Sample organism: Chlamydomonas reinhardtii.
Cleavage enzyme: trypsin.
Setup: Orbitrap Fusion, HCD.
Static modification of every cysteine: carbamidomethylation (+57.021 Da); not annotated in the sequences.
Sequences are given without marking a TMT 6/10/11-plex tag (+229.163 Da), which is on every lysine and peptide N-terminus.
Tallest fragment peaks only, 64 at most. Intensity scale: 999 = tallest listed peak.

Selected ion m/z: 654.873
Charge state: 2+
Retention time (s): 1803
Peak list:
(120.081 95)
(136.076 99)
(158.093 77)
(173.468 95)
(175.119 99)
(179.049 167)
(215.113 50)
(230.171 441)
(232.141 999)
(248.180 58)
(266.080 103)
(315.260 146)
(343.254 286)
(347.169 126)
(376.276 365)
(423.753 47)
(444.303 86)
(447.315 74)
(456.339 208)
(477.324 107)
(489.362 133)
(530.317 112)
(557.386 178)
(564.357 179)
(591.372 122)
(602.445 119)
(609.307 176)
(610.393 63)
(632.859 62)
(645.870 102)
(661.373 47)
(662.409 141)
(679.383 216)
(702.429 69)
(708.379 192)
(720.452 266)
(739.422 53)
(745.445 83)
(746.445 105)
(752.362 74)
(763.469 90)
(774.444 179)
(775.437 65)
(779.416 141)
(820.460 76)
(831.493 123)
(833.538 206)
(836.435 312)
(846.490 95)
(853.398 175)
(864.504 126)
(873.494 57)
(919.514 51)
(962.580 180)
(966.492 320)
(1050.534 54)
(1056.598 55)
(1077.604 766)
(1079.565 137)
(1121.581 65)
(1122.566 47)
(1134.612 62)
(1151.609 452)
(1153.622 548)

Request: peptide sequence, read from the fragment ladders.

Precursor: m/z 654.873; charge: 2+; neutral mass: 1307.731 Da.

y ions, from the C-terminus, starting at water plus a proton (19.018):
y1 175.119: +156.101 = R
y2 232.141: +57.022 = G
y3 347.169: +115.028 = D
y ion 752.362: +405.193 = a gap, left open
y ion 853.398: +101.036 = T
y ion 966.492: +113.094 = L/I
Delta mass, final y ion to intact peptide (MH+): 342.25 = L/I with the terminal +229.16

From a start of one proton (1.007), the b ions read from the N-terminal end:
b1 343.254: +342.247 = L/I with the terminal +229.16
b2 456.339: +113.085 = L/I
b3 557.386: +101.047 = T
b4 720.452: +163.066 = Y
b5 833.538: +113.086 = L/I
b6 962.580: +129.042 = E
b7 1077.604: +115.024 = D
From the last b ion to the whole peptide (MH+ - H2O): 213.12 = a gap that may be G + R, or N + V (this step gives no order)

The spectrum matches LLTYLEDGR, whose calculated mass is 1307.729 Da. The ladders do not distinguish L from I.

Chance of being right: 0.99
Labelled peaks:
- 136.076: imm(Y)
- 158.093: y1-NH3+
- 175.119: y1+
- 215.113: y2-NH3+
- 230.171: whole tag
- 232.141: y2+
- 315.260: a1+
- 343.254: b1+
- 347.169: y3+
- 456.339: b2+
- 557.386: b3+
- 645.870: precursor-H2O++
- 720.452: b4+
- 752.362: y6+
- 833.538: b5+
- 853.398: y7+
- 962.580: b6+
- 966.492: y8+
- 1077.604: b7+